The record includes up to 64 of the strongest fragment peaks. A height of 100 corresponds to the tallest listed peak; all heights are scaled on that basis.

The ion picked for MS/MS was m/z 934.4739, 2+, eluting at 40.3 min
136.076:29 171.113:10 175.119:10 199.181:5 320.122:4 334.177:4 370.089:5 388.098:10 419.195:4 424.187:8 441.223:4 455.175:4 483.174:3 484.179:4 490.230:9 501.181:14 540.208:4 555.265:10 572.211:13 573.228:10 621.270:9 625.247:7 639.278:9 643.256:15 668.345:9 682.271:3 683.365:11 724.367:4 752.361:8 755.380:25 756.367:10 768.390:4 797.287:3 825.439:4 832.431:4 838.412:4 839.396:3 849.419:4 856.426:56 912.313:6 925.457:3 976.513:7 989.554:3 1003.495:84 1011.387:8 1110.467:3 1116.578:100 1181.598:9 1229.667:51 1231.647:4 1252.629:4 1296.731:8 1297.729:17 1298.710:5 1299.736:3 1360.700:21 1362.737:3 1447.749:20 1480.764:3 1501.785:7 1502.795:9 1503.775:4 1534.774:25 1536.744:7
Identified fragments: {"175.119": "y1", "441.223": "y3", "555.265": "y4", "668.345": "y5", "755.380": "y6", "856.426": "y7", "1003.495": "y8", "1116.578": "y9", "1229.667": "y10", "1360.700": "y11", "1447.749": "y12", "724.367": "y12^2", "1534.774": "y13", "849.419": "y14^2", "171.113": "b2", "334.177": "b3", "639.278": "b6", "752.361": "b7", "424.187": "y3-NH3", "838.412": "y7-H2O", "839.396": "y7-NH3", "490.230": "b5-H2O", "621.270": "b6-H2O", "925.457": "precursor-H2O^2", "419.195": "internal SSMI", "136.076": "imm Y"}
Call: VAYSSMILFTSLNHER - very strong, 99%
Calculated mass: 1866.9298 Da
Species: Homo sapiens
Residues whose order the peaks leave open: V1-A2, H14-E15

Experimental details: Sample from Homo sapiens. Sample conditions: run type: fraction series; strain: Hep3B; material: cells; health: hepatocellular carcinoma; method: Q Exactive, data-dependent LC-MS/MS; fraction: fraction 19. Fragmentation | HCD.